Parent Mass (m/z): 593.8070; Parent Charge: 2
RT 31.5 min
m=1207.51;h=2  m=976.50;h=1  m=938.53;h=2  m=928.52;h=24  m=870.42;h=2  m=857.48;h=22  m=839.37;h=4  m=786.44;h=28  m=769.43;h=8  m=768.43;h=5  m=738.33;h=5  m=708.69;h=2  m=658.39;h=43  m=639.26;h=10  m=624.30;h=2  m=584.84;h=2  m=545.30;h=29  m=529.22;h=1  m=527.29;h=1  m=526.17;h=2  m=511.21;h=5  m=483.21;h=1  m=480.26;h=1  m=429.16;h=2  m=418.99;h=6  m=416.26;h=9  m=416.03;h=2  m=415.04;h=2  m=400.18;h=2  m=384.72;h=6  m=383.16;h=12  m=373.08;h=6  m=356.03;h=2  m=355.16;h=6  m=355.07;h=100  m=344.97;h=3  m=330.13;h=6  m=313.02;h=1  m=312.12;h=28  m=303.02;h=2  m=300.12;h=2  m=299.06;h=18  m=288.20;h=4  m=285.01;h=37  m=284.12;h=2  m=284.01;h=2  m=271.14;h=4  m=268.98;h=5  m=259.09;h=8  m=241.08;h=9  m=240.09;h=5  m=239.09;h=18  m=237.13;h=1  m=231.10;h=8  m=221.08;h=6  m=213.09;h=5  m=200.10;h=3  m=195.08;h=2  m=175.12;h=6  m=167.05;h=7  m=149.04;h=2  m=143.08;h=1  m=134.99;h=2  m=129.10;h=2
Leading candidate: EEAAQIEQLR
Chance of being right: 99%
Alternative assignments: none close
Mods: none
Precursor mass error: +0.4 ppm
Species: Homo sapiens
Order not shown by the fragments: none
Assigned peaks: 143.08: internal-AA, 175.12: y1, 200.10: internal-AQ, 231.10: a2, 241.08: b2-H2O, 259.09: b2, 271.14: internal-AAQ, 288.20: y2, 312.12: b3-H2O, 330.13: b3, 383.16: b4-H2O, 384.72: y6-H2O(2+), 400.18: internal-EAAQ, 416.26: y3, 511.21: b5-H2O, 527.29: y4-H2O, 529.22: b5, 545.30: y4, 624.30: b6-H2O, 658.39: y5, 768.43: y6-H2O, 786.44: y6, 857.48: y7, 928.52: y8

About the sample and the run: Sample from Homo sapiens. Fragmentation | HCD.